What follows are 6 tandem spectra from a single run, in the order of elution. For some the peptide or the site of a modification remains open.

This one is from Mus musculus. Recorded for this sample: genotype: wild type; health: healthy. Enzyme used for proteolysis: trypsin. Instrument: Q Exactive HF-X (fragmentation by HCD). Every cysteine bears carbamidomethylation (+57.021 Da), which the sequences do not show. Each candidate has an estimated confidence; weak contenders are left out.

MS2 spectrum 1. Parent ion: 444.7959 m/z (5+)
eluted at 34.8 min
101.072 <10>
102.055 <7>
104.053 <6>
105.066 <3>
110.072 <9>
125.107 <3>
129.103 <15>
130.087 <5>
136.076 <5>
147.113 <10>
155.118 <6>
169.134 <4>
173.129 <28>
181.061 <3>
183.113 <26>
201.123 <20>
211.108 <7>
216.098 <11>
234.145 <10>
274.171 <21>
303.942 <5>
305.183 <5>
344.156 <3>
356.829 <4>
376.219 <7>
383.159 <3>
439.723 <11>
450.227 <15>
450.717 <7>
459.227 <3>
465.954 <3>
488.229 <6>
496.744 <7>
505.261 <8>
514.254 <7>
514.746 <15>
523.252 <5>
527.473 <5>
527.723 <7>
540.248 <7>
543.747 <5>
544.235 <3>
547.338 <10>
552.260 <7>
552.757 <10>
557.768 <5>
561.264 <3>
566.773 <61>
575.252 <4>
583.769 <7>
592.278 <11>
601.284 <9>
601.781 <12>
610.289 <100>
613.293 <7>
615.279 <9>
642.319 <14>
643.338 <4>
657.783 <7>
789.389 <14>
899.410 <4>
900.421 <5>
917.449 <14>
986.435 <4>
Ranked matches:
1) LMDHGQSHPDDKDMYSTRS	60%
Measured neutral mass: 2218.943 Da
What each peak is: 101.072 [imm(Q)] | 104.053 [imm(M)] | 110.072 [imm(H)] | 136.076 [imm(Y)] | 450.227 [y4] | 575.252 [y15+++] | 613.293 [y5] | 657.783 [y11++]
Likely co-fragmented peptide: LSSQQFHEAASK (3+, m/z 444.89): 147.113 [y1] | 201.123 [b2] | 234.145 [y2] | 305.183 [y3] | 376.219 [y4] | 505.261 [y5] | 642.319 [y6] | 789.389 [y7] | 917.449 [y8]

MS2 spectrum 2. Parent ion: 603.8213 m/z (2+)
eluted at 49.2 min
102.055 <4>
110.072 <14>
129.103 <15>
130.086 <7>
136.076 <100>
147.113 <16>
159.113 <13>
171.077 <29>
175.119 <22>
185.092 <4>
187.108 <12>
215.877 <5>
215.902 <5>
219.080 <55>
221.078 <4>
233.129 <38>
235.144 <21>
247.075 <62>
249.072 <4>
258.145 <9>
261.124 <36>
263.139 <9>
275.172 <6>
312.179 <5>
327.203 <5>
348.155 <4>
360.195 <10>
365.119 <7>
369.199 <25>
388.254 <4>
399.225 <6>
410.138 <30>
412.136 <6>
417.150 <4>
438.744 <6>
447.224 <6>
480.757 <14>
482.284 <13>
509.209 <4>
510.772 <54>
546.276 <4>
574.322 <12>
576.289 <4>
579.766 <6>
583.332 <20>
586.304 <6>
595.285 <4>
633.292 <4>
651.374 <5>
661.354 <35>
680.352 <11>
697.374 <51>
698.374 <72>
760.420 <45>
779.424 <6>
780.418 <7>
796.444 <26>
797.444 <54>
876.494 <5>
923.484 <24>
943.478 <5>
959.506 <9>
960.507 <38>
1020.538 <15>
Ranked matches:
1) VSPYVSGEIQK	99%
Mods: none
Chemical formula: C54H87N13O18
Calculated mass: 1205.6292 Da
Share of listed intensity explained: 34%
Measured neutral mass: 1205.628 Da
What each peak is: 102.055 [imm(E)] | 129.103 [y1-H2O] | 130.086 [y1-NH3] | 136.076 [imm(Y)] | 147.113 [y1] | 159.113 [a2] | 187.108 [b2] | 258.145 [y2-NH3] | 275.172 [y2] | 348.155 [internal SPY] | 360.195 [internal PYV] | 388.254 [y3] | 447.224 [b4] | 510.772 [y9++] | 574.322 [y5] | 633.292 [internal PYVSGE] | 661.354 [y6] | 760.420 [y7] | 923.484 [y8] | 1020.538 [y9]
Likely co-fragmented peptide: DMYVNTIGHR (2+, m/z 603.29): 175.119 [y1] | 247.075 [b2] | 312.179 [y2] | 369.199 [y3] | 410.138 [b3] | 482.284 [y4] | 509.209 [b4] | 583.332 [y5] | 697.374 [y6] | 796.444 [y7] | 959.506 [y8]

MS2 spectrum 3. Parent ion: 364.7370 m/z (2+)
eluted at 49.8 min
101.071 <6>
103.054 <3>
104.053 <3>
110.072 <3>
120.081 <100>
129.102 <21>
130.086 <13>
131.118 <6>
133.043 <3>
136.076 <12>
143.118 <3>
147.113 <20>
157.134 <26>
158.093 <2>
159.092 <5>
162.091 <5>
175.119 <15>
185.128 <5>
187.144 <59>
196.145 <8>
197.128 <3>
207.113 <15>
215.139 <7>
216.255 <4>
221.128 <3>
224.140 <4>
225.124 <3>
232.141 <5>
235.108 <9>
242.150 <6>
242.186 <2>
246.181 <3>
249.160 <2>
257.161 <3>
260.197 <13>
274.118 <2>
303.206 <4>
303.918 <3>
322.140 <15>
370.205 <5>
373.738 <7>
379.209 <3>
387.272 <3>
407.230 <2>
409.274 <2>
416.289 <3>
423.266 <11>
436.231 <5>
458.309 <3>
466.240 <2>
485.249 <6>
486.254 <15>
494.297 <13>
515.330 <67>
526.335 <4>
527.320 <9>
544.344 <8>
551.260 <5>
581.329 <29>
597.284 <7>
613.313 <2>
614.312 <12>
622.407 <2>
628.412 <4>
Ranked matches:
1) AIQIGVK	90%
Mods: none
Chemical formula: C33H61N9O9
Calculated mass: 727.4592 Da
Share of listed intensity explained: 18%
Measured neutral mass: 727.459 Da
What each peak is: 101.071 [imm(Q)] | 129.102 [y1-H2O] | 130.086 [y1-NH3] | 147.113 [y1] | 157.134 [a2] | 185.128 [b2] | 246.181 [y2] | 303.206 [y3] | 416.289 [y4] | 527.320 [y5-NH3] | 544.344 [y5]

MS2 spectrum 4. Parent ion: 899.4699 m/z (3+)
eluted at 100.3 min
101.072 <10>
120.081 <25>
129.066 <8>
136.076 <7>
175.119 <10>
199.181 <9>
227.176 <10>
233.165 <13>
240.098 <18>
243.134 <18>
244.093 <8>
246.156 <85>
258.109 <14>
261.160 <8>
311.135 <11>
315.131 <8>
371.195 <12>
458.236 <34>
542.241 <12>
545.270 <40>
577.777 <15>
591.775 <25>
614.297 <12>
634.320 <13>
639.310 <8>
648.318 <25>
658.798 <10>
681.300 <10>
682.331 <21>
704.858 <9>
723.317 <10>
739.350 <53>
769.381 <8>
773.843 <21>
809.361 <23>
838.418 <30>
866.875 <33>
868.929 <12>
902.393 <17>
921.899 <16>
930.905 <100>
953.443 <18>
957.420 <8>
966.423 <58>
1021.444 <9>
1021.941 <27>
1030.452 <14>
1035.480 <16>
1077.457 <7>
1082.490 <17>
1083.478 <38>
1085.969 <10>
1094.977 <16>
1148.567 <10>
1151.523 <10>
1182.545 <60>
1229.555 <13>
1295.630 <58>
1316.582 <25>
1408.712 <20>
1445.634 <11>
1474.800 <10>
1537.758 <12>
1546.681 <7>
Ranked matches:
1) HLVTGQNANSTVPAVQNLLFLCGSR	55%
Measured neutral mass: 2695.388 Da
What each peak is: 101.072 [imm(Q)] | 120.081 [imm(F)] | 175.119 [y1] | 739.350 [y6] | 1474.800 [y13]
Likely co-fragmented peptide: FLSEHPGGEEVLLEQAGADATESFEDVGHSPDAR (4+, m/z 899.91): 246.156 [y2] | 261.160 [b2] | 458.236 [y4] | 545.270 [y5] | 614.297 [b5] | 682.331 [y6] | 838.418 [y8] | 953.443 [y9] | 1082.490 [y10] | 1083.478 [b10] | 1182.545 [b11] | 1229.555 [y11] | 1295.630 [b12] | 1316.582 [y12] | 1408.712 [b13] | 1445.634 [y13] | 1537.758 [b14] | 1546.681 [y14]

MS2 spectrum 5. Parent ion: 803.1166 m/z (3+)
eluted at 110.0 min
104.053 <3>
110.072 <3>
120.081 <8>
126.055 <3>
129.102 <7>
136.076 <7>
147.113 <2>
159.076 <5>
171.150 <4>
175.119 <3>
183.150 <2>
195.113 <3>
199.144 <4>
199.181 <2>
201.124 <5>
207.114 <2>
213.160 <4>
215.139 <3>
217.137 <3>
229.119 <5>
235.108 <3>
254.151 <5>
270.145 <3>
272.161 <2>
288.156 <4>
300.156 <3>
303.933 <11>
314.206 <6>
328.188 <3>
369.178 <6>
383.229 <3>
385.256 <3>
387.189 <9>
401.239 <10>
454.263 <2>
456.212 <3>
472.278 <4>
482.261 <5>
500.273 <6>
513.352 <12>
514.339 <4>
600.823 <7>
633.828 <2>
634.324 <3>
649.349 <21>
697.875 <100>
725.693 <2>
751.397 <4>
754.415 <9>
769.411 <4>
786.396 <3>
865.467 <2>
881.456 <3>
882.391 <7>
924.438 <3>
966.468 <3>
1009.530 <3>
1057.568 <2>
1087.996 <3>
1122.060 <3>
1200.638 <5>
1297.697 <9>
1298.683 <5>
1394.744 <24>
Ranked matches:
1) GTLDLSTVLIPPPEAFQDIRPK	90%
Mods: none
Chemical formula: C110H179N27O33
Calculated mass: 2406.3159 Da
Share of listed intensity explained: 71%
Measured neutral mass: 2406.328 Da
What each peak is: 120.081 [imm(F)] | 129.102 [y1-H2O] | 147.113 [y1] | 159.076 [b2] | 195.113 [internal PP] | 201.124 [internal LS] | 213.160 [internal VL] | 215.139 [internal TL] | 229.119 [internal LD] | 254.151 [b3-H2O] | 270.145 [internal STV-H2O] | 272.161 [b3] | 288.156 [internal STV] | 314.206 [internal TVL] | 369.178 [b4-H2O] | 387.189 [b4] | 401.239 [internal LSTV] | 472.278 [a5] | 482.261 [b5-H2O] | 500.273 [b5] | 513.352 [y4] | 600.823 [y10++] | 649.349 [y11++] | 697.875 [y12++] | 754.415 [y13++] | 769.411 [b8-H2O] | 1200.638 [y10] | 1297.697 [y11] | 1394.744 [y12]

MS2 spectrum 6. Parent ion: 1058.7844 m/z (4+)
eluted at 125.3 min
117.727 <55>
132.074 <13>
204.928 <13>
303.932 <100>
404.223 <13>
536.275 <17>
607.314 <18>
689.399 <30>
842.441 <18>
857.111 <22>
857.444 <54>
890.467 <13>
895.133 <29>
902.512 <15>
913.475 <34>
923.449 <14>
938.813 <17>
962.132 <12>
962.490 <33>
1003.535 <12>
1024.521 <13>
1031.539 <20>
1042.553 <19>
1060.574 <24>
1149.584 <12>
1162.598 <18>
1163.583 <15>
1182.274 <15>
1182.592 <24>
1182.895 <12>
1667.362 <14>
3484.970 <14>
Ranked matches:
1) TRVESVELVLPPHANHQGNTFGGQIMAWMENVATIAASR	60%
Measured neutral mass: 4231.108 Da
What each peak is: 404.223 [y4] | 689.399 [y7] | 857.111 [b24+++] | 857.444 [b24+++ isotope] | 890.467 [b16++] | 902.512 [y9] | 1031.539 [y10] | 1162.598 [y11]